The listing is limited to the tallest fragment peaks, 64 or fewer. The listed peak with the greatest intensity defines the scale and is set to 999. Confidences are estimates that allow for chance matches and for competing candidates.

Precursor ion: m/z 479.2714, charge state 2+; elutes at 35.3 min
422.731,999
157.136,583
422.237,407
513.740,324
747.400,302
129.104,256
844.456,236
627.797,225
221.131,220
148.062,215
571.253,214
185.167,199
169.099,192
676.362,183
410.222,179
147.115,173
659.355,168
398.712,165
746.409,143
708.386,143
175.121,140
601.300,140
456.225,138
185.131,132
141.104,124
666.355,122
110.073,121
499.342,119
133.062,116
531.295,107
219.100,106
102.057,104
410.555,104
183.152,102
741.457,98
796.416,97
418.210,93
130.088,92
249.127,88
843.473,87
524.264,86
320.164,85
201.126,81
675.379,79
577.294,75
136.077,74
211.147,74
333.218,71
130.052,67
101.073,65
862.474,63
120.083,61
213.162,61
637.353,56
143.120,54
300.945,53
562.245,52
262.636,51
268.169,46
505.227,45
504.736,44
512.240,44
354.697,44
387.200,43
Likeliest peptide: IPAVQ[+0.9840]DSVK
Probability: 0.98
Calculated mass: 956.5179 Da
Explained intensity: 29%
Bonds covered: 6 of 8
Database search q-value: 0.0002
Measured neutral mass: 956.528 Da
Order taken from the database: Q5-D6, S7-V8
Fragment annotation:
y1 147.115
y3 333.218
y5 577.294
y6 676.362
y7 747.400
y8 844.456
y8++ 422.731
b2 211.147
y1-H2O 129.104
y1-NH3 130.088
a2 183.152
int PAV 268.169
int PAVQ[+0.9840]D 512.240

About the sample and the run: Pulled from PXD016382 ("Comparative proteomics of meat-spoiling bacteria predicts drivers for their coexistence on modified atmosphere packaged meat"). The proteins were cleaved with trypsin. Run on Q Exactive HF-X, fragmented with HCD.